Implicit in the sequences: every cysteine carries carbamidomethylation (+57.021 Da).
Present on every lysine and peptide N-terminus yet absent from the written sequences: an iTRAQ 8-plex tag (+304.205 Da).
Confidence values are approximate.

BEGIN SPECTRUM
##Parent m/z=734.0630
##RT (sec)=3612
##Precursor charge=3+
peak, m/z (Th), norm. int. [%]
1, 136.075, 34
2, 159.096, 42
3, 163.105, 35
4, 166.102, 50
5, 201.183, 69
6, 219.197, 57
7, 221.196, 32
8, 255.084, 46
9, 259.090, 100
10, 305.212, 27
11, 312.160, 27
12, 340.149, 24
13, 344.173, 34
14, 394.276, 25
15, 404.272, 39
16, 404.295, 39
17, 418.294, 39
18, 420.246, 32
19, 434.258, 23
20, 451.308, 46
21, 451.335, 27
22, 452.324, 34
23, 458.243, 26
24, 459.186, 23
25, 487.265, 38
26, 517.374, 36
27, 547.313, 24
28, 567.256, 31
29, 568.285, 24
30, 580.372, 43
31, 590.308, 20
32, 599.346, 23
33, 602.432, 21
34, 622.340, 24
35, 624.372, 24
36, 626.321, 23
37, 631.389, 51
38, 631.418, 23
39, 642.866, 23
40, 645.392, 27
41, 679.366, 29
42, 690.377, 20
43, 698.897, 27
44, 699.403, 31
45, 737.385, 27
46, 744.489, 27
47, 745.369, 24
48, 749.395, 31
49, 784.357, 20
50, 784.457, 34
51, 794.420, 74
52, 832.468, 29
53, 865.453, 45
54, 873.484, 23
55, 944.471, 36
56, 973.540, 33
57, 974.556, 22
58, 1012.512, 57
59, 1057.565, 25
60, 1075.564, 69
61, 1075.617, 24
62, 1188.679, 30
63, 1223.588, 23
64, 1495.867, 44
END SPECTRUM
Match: VINLSEDIFAGFNSTLR
Probability correct: 90%
Modifications: only the fixed ones
Mass error: -7.7 ppm
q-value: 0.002
Residues whose order the peaks leave open: V1-I2, S5-I8, F12-R17
Identified fragments: y7 at 794.420; y9 at 1012.512; y8 at 865.453; b2 at 517.374; b8 at 1188.679; y6 at 737.385; b4 at 744.489; cleaved tag at 305.212; b7-H2O at 1057.565; b3 at 631.418; y11-NH3 at 1223.588

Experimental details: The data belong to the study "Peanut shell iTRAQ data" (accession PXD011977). The sample material stems from Arachis hypogaea. Recorded for this sample: run type: fraction series; material: shell; extract: high-pH reversed-phase peptide fraction; itraq channels: mixed treatment conditions. Digest: trypsin. Analysis was carried out on TripleTOF 5600.